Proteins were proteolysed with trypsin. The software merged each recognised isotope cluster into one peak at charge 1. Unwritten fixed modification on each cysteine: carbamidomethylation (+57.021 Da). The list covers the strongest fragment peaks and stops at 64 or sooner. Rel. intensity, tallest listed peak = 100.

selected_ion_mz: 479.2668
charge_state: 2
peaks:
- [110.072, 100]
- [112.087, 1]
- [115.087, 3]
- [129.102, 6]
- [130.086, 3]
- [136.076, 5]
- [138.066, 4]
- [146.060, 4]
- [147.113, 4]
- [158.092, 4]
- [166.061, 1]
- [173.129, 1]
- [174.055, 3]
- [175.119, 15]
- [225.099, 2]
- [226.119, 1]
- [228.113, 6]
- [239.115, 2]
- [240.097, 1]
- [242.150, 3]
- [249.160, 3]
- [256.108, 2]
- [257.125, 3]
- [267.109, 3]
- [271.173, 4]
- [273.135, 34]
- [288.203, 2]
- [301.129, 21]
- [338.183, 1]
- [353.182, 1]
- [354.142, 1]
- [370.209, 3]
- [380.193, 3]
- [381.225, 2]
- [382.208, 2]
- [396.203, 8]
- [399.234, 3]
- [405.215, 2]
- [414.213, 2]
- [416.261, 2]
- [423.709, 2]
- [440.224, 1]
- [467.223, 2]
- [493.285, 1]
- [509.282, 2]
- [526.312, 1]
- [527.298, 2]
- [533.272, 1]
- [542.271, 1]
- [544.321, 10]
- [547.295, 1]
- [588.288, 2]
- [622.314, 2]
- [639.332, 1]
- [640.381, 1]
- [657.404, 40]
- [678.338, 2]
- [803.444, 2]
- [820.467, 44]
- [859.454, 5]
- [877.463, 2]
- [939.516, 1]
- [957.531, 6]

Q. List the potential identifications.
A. HYIQQLR 99%

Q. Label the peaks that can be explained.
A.
mz,ion
175.119,y1
288.203,y2
416.261,y3
544.321,y4
657.404,y5
820.467,y6
301.129,b2
414.213,b3
542.271,b4
158.092,y1-NH3
399.234,y3-NH3
526.312,y4-H2O
527.298,y4-NH3
640.381,y5-NH3
803.444,y6-NH3
396.203,b3-H2O
273.135,a2
957.531,prec
242.150,internal-IQ
257.125,internal-QQ
370.209,internal-IQQ
405.215,internal-YIQ
533.272,internal-YIQQ
110.072,imm H
112.087,imm R-NH3
136.076,imm Y